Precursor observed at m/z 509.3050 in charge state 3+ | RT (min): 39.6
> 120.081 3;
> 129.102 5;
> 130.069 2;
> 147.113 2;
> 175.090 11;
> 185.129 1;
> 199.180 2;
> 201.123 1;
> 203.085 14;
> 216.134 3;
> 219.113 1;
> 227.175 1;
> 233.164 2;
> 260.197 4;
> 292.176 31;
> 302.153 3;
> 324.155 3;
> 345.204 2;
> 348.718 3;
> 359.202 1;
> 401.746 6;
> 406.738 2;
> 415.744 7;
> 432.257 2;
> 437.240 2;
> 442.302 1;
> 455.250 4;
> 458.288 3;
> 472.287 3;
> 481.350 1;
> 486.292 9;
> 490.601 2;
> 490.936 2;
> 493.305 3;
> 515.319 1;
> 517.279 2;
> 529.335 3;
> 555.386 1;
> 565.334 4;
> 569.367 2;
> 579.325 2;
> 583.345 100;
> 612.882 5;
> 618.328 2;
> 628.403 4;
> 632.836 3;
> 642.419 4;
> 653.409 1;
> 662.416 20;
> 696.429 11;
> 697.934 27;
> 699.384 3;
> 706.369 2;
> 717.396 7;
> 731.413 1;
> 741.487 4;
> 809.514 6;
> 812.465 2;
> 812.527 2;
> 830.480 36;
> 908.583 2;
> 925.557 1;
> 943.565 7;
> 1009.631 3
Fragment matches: 147.113 y1+ | 260.197 y2+ | 486.292 y4+ | 583.345 y5+ | 292.176 y5++ | 696.429 y6+ | 348.718 y6++ | 809.514 y7+ | 908.583 y8+ | 1009.631 y9+ | 569.367 y10++ | 612.882 y11++ | 662.416 y12++ | 697.934 y13++ | 203.085 b2+ | 302.153 b3+ | 517.279 b5+ | 618.328 b6+ | 717.396 b7+ | 359.202 b7++ | 830.480 b8+ | 415.744 b8++ | 943.565 b9+ | 472.287 b9++ | 129.102 y1-H2O+ | 565.334 y5-H2O+ | 653.409 y12-H2O++ | 699.384 b7-H2O+ | 812.465 b8-H2O+ | 406.738 b8-H2O++ | 925.557 b9-H2O+ | 175.090 a2+ | 199.180 internal LI-CO | 201.123 internal TV | 216.134 internal SK | 227.175 internal LI | 324.155 internal PPE | 437.240 internal IPPE | 442.302 internal KTVL
Candidates, best first:
- MAVSKTVLIPPELK (very high)
Mass error: -1.2 ppm; Share of listed intensity explained: 85%; Backbone bonds with an ion: 12 of 13; Precursor neutral mass: 1524.893 Da; Stretches of unproven order: P11-E12

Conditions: Sample details: run type: standard. Fragmented by HCD. The peptides are synthetic standards.